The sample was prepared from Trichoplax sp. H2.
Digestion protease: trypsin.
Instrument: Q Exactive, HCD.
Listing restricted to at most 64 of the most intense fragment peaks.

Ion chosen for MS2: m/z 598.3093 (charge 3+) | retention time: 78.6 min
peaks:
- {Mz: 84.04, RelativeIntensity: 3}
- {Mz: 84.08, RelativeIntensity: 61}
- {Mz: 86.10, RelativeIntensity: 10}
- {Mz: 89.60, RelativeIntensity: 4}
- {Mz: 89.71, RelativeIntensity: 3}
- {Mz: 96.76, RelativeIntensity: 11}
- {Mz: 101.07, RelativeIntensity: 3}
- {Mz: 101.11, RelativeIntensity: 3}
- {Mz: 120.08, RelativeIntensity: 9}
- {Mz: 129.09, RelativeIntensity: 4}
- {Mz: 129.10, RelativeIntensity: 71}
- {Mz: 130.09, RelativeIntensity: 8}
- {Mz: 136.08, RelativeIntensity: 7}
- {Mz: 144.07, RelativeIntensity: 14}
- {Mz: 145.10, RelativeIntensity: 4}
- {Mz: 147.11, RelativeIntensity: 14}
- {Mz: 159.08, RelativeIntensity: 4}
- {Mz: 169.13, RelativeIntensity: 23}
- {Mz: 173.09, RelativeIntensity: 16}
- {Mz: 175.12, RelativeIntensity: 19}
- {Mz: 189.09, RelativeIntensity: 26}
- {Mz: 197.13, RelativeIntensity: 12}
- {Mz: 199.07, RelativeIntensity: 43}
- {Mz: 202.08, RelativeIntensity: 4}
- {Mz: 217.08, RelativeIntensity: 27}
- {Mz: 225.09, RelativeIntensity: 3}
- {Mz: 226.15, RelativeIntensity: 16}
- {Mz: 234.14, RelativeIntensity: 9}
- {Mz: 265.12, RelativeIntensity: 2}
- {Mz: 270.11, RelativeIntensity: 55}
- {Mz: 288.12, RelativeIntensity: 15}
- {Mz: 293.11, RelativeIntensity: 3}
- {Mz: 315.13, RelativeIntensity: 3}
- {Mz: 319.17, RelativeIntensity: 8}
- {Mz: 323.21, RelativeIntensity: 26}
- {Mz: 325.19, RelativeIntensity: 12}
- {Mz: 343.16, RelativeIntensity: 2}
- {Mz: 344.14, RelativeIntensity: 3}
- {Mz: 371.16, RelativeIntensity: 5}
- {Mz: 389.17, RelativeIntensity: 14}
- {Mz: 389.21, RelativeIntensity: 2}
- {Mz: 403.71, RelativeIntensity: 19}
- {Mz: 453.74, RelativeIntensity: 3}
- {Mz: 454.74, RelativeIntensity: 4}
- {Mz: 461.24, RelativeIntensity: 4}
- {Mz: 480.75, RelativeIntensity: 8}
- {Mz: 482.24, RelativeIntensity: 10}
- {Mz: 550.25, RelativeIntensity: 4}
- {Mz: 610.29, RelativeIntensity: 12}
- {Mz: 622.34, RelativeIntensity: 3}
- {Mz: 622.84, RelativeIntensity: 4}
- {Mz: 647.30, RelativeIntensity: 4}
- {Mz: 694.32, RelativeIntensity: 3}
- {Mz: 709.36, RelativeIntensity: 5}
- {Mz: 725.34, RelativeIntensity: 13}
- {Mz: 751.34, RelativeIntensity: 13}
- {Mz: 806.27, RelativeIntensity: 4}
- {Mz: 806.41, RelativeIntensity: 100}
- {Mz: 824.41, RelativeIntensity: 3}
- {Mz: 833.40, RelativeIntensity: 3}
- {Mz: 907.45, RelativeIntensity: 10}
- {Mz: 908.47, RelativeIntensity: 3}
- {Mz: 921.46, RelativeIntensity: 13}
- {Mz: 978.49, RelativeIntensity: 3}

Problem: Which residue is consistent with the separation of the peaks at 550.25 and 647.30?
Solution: Spacing 97.05 -> proline (P), residue mass 97.05.

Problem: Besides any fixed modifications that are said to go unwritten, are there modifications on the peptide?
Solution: No reportable modification.

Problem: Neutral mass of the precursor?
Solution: It comes to 1791.906 Da, via (m/z − 1.00728) × 3.

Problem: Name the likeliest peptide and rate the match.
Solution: KYEEPPKPVFSQESK
Chance of being right: 0.99

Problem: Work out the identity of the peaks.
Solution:
- 806.41: y7-H2O
- 129.10: y1-H2O
- 84.08: Imm-K-NH3
- 323.21: int(PPK)
- 403.71: y7-H2O++
- 173.09: y3-H2O++
- 147.11: y1
- 921.46: y8
- 725.34: y6
- 234.14: y2
- 120.08: Imm-F
- 130.09: y1-NH3
- 136.08: Imm-Y
- 647.30: b5
- 550.25: b4
- 622.84: y11++ 13C
- 461.24: y8++
- 84.04: Imm-E-H2O
- 101.11: a1
- 622.34: y11++
- 824.41: y7
- 101.07: Imm-Q
Likely interfering peptide: DTATPVQYGSR, charge 2, m/z 597.79; its peaks: y1 175.12, b2 217.08, b3 288.12, y3 319.17, b4 389.17, y4 482.24, y5 610.29, y6 709.36